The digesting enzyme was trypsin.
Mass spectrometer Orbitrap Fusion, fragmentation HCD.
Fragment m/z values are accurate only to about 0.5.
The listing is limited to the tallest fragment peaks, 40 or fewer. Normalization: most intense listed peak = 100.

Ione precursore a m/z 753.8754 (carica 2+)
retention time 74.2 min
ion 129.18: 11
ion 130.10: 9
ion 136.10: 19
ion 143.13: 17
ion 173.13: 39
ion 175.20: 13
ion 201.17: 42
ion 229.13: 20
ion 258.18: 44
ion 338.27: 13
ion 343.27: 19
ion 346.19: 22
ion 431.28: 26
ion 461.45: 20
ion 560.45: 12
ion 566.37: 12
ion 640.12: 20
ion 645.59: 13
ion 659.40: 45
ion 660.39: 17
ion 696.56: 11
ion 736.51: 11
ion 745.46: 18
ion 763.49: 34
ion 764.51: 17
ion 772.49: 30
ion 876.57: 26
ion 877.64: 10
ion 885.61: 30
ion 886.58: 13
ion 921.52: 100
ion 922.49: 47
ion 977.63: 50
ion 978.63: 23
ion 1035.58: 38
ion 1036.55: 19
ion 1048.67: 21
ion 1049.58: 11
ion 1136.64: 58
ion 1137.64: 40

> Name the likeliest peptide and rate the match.
SLGITNPEEIDRY
Certainty: high

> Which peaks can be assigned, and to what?
Imm-Y 136.10
a2 173.13
b2 201.17
b3 258.18
y2 338.27
a4 343.27
y7^2 461.45
y4 566.37
y7 921.52
y7 iso1 922.49
y8 1035.58
y8 iso1 1036.55
y9 1136.64
y9 iso1 1137.64

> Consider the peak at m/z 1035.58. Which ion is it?
m/z 1035.58 = y8; the last 8 residues (NPEEIDRY), charge 1+.

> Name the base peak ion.
You are looking at y7 at m/z 921.52, which corresponds to the last 7 residues (PEEIDRY), charge 1+.

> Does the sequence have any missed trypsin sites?
Missed cleavage count: 1; located after R12.